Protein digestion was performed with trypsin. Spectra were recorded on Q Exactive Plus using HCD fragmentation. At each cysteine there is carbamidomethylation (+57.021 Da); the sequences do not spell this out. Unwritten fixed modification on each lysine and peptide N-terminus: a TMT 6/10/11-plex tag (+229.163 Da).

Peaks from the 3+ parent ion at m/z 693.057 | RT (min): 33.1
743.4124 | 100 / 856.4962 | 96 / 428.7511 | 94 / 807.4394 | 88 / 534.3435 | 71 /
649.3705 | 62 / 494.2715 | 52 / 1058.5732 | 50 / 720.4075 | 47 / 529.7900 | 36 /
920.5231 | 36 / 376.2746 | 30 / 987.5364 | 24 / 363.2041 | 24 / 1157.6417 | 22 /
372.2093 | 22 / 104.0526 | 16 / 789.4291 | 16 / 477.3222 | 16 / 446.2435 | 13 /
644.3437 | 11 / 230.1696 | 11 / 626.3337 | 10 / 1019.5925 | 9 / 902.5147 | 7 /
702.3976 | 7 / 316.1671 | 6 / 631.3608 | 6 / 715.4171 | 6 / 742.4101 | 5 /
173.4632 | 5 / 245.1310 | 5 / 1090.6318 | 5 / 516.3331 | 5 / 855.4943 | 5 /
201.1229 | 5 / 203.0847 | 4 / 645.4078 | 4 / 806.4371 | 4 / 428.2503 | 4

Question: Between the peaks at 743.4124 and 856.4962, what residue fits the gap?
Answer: The gap amounts to 113.0838; the matching residue is leucine or isoleucine (L/I) at residue mass 113.0841.

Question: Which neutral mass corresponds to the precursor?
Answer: Neutral mass: 2076.149 Da; formula: (m/z − 1.00728) × 3.

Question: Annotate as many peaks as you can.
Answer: 743.4124 [b5] | 856.4962 [b6] | 807.4394 [y6] | 534.3435 [y3] | 649.3705 [y4] | 1058.5732 [b8] | 720.4075 [y5] | 920.5231 [y7] | 376.2746 [y1] | 987.5364 [b7] | 1157.6417 [b9] | 104.0526 [immonium M] | 789.4291 [y6-H2O] | 477.3222 [y2] | 446.2435 [b2] | 644.3437 [b4] | 230.1696 [cleaved tag] | 626.3337 [b4-H2O] | 1019.5925 [y8] | 902.5147 [y7-H2O] | 702.3976 [y5-H2O] | 316.1671 [int(IMA)] | 631.3608 [y4-H2O] | 715.4171 [a5] | 245.1310 [int(IM)] | 1090.6318 [y9] | 516.3331 [y3-H2O] | 201.1229 [int(TV)] | 203.0847 [int(MA)]

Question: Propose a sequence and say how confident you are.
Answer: {"TDPTVIMAVISADGTK": "very strong"}

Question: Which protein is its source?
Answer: NAD(+) diphosphatase (CTHT_0023570, G0S500, Chaetomium thermophilum), residues 255 to 270.

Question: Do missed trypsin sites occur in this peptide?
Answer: No, none.